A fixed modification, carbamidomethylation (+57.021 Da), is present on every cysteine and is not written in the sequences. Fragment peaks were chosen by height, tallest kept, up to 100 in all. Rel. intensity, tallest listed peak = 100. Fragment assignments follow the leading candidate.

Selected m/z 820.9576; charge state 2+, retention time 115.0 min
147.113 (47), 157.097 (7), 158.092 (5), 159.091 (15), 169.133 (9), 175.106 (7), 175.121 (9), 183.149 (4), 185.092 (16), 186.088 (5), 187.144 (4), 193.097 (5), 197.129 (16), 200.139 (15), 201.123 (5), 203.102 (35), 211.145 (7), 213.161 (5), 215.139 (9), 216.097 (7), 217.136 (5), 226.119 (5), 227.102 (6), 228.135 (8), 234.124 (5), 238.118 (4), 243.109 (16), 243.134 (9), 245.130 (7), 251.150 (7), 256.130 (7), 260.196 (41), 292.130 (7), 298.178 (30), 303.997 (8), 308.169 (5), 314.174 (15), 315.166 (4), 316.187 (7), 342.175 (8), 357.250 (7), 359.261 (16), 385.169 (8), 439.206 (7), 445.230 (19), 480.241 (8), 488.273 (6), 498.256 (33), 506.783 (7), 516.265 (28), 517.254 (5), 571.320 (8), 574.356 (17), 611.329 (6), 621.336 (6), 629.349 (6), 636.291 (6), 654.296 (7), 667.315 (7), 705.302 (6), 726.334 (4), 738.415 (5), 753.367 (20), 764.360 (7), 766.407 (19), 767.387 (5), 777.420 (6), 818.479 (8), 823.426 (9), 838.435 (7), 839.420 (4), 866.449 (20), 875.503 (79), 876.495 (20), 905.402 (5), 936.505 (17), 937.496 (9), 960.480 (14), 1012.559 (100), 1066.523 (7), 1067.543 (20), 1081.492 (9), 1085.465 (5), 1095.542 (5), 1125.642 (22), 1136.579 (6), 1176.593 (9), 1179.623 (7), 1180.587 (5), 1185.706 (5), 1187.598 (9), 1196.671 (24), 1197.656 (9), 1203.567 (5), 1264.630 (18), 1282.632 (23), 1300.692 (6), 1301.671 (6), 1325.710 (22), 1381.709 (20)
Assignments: y(1) +K 147.113, y(2) +I 260.196, y(3) +V 359.261, y(5) +SQ 574.356, y(7) +LM 818.479, y(8) +G 875.503, y(9) +H 1012.559, y(9)^2 506.783, y(10) +I 1125.642, y(11) +A 1196.671, y(12) +E 1325.710, b(2) +TT 203.102, b(3) +I 316.187, b(4) +E 445.230, b(5) +A 516.265, b(6) +I 629.349, b(7) +H 766.407, b(8) +G 823.426, b(9) +L 936.505, b(10) +M 1067.543, b(12) +SQ 1282.632, b(13) +V 1381.709, b(2)-18 185.092, b(3)-18 298.178, b(5)-18 498.256, b(6)-18 611.329, b(11)-18 1136.579, b(12)-18 1264.630, a(2) 175.106, a(5) 488.273, a(7) 738.415, TI-28 internal 187.144, TI-18 internal 197.129, QV-28 internal 200.139, VI internal 213.161, TI internal 215.139, SQ internal 216.097, LM-28 internal 217.136, QV internal 228.135, IE internal 243.134, LM internal 245.130, IH internal 251.150, IHG internal 308.169, SQV internal 315.166
Peptide call: TTIEAIHGLMSQVIK
Estimated confidence: confident
PTMs: none
Formula: C72H125N19O22S
Precursor error: +2.4 ppm
Intensity explained: 65%
Protein: COP9 signalosome complex subunit 5 (COPS5, Q92905)
Protein positions: 310-324
Precursor neutral mass: 1639.901 Da
Stretches of unproven order: S11-Q12

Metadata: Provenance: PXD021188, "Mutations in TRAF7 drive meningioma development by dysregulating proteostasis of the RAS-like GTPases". The sample material stems from Homo sapiens. Proteins were cut into peptides with trypsin. Instrument for these spectra: Q Exactive HF.